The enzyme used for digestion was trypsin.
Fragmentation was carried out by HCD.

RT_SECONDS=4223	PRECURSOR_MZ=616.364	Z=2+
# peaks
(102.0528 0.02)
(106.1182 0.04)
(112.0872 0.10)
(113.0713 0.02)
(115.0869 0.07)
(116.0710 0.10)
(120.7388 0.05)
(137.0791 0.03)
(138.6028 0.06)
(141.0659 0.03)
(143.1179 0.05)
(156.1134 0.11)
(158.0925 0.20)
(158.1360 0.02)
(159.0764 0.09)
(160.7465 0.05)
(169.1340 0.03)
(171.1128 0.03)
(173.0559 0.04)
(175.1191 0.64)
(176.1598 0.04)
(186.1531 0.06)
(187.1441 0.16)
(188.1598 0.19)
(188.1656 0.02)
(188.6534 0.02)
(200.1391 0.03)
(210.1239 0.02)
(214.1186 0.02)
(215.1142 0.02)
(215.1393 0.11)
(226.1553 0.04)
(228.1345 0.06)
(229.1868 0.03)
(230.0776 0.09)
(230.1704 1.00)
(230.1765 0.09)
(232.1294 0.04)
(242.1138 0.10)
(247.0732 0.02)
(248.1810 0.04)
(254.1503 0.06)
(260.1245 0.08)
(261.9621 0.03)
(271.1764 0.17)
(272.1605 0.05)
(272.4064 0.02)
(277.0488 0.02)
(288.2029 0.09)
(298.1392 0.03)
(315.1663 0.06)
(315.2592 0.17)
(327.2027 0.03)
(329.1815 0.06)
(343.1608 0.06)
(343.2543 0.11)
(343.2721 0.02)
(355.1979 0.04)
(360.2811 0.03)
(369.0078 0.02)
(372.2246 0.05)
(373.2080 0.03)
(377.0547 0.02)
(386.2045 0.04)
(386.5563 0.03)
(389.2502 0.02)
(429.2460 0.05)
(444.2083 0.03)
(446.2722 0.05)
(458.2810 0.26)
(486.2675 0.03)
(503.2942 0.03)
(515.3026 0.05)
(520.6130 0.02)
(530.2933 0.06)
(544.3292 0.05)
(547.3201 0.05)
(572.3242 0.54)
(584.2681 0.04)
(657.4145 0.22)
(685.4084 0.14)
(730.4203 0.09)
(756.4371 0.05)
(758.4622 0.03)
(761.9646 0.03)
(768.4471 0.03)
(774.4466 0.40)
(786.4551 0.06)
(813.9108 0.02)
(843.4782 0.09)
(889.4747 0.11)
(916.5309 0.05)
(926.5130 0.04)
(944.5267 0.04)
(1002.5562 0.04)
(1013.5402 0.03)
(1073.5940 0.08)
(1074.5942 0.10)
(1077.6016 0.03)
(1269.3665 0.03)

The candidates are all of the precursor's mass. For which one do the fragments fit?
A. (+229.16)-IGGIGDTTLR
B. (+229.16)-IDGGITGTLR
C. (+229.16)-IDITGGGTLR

Option: B; peptide: (+229.16)-IDGGITGTLR. Tally of matched b and y ions: 7 for A, 15 for B and 12 for C.

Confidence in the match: 99%
Explained peaks: 112.09 -> imm R-NH3; 141.07 -> int(TG-H2O); 143.12 -> int(GI-CO); 158.09 -> y1-NH3; 159.08 -> int(TG); 171.11 -> int(GI); 173.06 -> int(DG); 175.12 -> y1; 187.14 -> int(IT-CO); 215.14 -> int(IT); 228.13 -> int(GGI); 230.08 -> int(DGG); 230.17 -> intact tag; 242.11 -> int(TGT-H2O); 254.15 -> int(GIT-H2O); 260.12 -> int(TGT); 271.18 -> y2-NH3; 272.16 -> int(GIT); 288.20 -> y2; 315.26 -> a1; 329.18 -> int(GGIT); 343.16 -> int(DGGI); 343.25 -> b1; 372.22 -> y3-NH3; 373.21 -> int(ITGT); 389.25 -> y3; 429.25 -> y4-NH3; 446.27 -> y4; 458.28 -> b2; 515.30 -> b3; 530.29 -> y5-NH3; 544.33 -> a4; 547.32 -> y5; 572.32 -> b4; 657.41 -> a5; 685.41 -> b5; 756.44 -> y8-H2O; 758.46 -> a6; 768.45 -> b6-H2O; 774.45 -> y8; 786.46 -> b6; 843.48 -> b7; 889.47 -> y9; 916.53 -> a8; 926.51 -> b8-H2O; 944.53 -> b8